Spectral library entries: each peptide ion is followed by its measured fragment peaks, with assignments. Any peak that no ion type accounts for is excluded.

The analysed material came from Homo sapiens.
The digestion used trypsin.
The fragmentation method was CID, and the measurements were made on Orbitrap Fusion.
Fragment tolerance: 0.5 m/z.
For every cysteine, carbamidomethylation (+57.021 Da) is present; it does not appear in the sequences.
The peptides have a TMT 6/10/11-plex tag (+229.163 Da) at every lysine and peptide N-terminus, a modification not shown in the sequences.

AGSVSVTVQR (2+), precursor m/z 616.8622
#1 444.88:251 <b3>
#2 543.87:353 <b4>
#3 602.14:314 <y5>
#4 607.43:999 <precursor-H2O++>
#5 630.90:257 <b5>
#6 688.97:400 <y6>
#7 729.95:497 <b6>
#8 813.03:346 <b7-H2O>
#9 831.06:540 <b7>
#10 912.06:373 <b8-H2O>
#11 932.08:718 <y9>
#12 933.03:399 <y9 iso1>
#13 1058.16:427 <b9>
#14 1059.15:295 <b9 iso1>
ID confidence: firm

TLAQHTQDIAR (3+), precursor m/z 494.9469
#1 358.89:120 <y3>
#2 390.40:106 <b5++>
#3 420.35:65 <y7++>
#4 440.89:135 <b6++>
#5 443.95:41 <b2>
#6 473.98:100 <y4>
#7 488.87:999 <precursor-H2O+++>
#8 514.94:95 <b3>
#9 515.88:35 <b3 iso1>
#10 562.38:184 <b8++>
#11 601.90:176 <y5>
#12 602.95:81 <y5 iso1>
#13 643.01:338 <b4>
#14 643.90:134 <b4 iso1>
#15 702.92:300 <y6>
#16 703.91:98 <y6 iso1>
ID confidence: good

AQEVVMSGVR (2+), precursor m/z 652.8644
#1 428.91:189 <b2>
#2 529.96:236 <a3>
#3 557.88:747 <b3>
#4 558.90:199 <b3 iso1>
#5 643.45:724 <precursor-H2O++>
#6 656.95:309 <b4>
#7 746.94:610 <y7>
#8 747.95:204 <y7 iso1>
#9 756.03:999 <b5>
#10 756.93:371 <b5 iso1>
#11 876.03:393 <y8>
#12 887.07:460 <b6>
#13 888.06:232 <b6 iso1>
#14 974.04:270 <b7>
#15 1004.06:625 <y9>
#16 1005.06:384 <y9 iso1>
#17 1031.12:338 <b8>
#18 1032.08:199 <b8 iso1>
#19 1130.23:434 <b9>
#20 1131.17:306 <b9 iso1>
ID confidence: firm